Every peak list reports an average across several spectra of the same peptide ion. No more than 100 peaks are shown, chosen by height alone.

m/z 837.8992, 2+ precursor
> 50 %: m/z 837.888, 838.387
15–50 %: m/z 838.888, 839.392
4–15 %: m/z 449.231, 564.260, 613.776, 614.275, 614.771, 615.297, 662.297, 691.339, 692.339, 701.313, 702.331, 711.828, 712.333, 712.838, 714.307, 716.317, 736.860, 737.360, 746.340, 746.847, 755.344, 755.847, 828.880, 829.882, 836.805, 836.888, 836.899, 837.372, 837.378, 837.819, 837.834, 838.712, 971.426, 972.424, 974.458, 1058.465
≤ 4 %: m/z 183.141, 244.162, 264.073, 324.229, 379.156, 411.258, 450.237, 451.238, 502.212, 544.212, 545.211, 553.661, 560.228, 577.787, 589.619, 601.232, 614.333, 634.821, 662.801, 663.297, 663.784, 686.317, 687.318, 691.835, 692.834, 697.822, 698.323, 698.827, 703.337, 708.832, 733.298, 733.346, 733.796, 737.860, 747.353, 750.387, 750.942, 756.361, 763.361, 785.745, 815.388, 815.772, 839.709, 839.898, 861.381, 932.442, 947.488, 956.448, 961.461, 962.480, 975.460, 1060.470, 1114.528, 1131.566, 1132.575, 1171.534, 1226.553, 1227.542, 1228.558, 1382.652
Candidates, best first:
1) SDGFHGIFLHDPVSF | near certain
Formula: C79H107N19O22
Theoretical neutral mass: 1673.7838 Da
Share of listed intensity explained: 70%
Order taken from the database: S1-D2, G3-F4
Fragment matches: 449.231 = y4, 564.260 = y5, 701.313 = y6, 961.461 = y8, 1131.566 = y10, 634.821 = y11++, 736.860 = y13++, 544.212 = b5, 601.232 = b6, 714.307 = b7, 861.381 = b8, 974.458 = b9, 1226.553 = b11, 613.776 = b11++, 662.297 = b12++, 711.828 = b13++, 755.344 = b14++, 956.448 = b9-H2O, 746.340 = b14-H2O++, 686.317 = a7, 828.880 = p-H2O++, 837.888 = p++, 450.237 = y4 M+1, 614.275 = b11++ M+1, 614.771 = b11++ M+2, 662.801 = b12++ M+1, 663.297 = b12++ M+2, 687.318 = a7 M+1, 712.333 = b13++ M+1, 712.838 = b13++ M+2, 737.360 = y13++ M+1, 737.860 = y13++ M+2, 746.847 = b14-H2O++ M+1, 747.353 = b14-H2O++ M+2, 755.847 = b14++ M+1, 756.361 = b14++ M+2, 838.387 = p++ M+1, 838.888 = p++ M+2, 839.392 = p++ M+3, 962.480 = y8 M+1, 975.460 = b9 M+1, 1132.575 = y10 M+1, 1227.542 = b11 M+1, 1228.558 = b11 M+2

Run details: Taxon: Zea mays. Tandem mass spectra were obtained by CID.